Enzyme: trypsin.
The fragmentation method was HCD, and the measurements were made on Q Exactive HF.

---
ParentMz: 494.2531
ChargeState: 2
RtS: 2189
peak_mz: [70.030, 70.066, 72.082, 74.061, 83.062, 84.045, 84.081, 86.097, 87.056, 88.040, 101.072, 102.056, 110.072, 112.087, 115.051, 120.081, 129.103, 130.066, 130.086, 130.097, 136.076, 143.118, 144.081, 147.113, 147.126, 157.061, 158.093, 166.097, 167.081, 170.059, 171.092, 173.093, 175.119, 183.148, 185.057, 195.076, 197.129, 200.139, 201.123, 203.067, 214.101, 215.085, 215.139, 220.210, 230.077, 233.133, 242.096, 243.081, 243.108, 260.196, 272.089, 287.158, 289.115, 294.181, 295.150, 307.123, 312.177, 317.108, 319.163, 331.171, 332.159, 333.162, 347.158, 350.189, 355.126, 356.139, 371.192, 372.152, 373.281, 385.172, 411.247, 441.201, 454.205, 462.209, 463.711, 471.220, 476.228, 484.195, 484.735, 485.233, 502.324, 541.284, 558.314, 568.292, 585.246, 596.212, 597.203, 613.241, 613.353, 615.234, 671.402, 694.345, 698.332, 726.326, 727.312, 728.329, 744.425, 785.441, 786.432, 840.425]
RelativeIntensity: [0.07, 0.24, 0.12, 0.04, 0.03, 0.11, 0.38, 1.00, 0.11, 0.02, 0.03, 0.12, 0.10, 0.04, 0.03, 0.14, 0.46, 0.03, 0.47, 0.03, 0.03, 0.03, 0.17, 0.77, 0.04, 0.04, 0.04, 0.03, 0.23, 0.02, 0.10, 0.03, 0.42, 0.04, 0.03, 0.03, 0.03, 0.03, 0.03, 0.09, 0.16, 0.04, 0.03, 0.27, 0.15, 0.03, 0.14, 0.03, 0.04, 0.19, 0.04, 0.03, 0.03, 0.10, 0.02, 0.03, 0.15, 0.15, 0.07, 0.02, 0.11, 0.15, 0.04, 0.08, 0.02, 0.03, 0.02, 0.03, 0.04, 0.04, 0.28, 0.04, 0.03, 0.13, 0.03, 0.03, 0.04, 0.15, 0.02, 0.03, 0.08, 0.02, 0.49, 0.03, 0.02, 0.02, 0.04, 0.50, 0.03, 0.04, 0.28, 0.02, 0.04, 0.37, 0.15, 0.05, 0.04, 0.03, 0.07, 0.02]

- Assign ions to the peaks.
  86.097 immonium L/I, 558.314 y4, 175.119 y1, 411.247 y3, 671.402 y5, 317.108 b3, 312.177 y2, 120.081 immonium F, 72.082 immonium V, 87.056 immonium N, 110.072 immonium H, 203.067 b2, 112.087 immonium R-17, 158.093 y1-17, 785.441 y6, 185.057 b2-18, 289.115 a3, 88.040 immonium D, 295.150 y2-17, 541.284 y4-17

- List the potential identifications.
  SDNLFVHR 0.99